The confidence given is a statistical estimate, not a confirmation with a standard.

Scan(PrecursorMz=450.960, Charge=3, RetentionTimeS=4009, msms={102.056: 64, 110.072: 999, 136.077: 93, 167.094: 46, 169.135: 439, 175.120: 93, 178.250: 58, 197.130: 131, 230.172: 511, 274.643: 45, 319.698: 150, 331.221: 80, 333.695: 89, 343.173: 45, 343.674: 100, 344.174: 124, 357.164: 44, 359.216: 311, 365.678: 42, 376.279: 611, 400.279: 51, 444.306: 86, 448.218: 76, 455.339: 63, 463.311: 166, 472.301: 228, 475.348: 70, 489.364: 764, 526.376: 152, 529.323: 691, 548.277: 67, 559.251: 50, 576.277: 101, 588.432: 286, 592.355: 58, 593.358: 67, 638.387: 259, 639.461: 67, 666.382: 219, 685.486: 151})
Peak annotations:
376.28 y1 +K[+229.1629]
489.36 y2 +I
588.43 y3 +V
685.49 y4 +P
359.22 b1 +[+229.1629]-E
472.30 b2 +I
529.32 b3 +G
666.38 b4 +H
333.70 b4^2
331.22 a1
444.31 a2
638.39 a4
169.14 PV-CO internal
197.13 PV internal
102.06 immonium E
110.07 immonium H
230.17 whole tag
Proposed sequence: [+229.1629]-EIGHPVIK[+229.1629]
Est. probability: 99%
Other contenders: none close
Formula: C57[13C]8H109N13[15N]2O15
Monoisotopic mass: 1349.8437 Da
Intensity explained: 76%
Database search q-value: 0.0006
From protein: UspA domain protein (Dhaf_0384, B8G1S8)
Species: Desulfitobacterium hafniense
Observed mass: 1349.858 Da
Termini: one end was not made by the enzyme
Stretches of unproven order: none

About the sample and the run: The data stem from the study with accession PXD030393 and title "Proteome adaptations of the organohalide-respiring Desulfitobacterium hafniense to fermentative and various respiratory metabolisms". Organism: Desulfitobacterium hafniense DCB-2. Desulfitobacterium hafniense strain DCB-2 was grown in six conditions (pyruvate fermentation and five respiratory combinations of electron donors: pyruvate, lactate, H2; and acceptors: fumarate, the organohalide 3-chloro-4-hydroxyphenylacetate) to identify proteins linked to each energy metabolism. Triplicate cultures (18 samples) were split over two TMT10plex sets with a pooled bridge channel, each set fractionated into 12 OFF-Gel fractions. Experimental condition: strain: DCB-2; material: cells; extract: OFF-Gel peptide fraction; fraction: 09. Digestion enzyme: trypsin. Fragmentation: HCD; instrument: Orbitrap Fusion Lumos.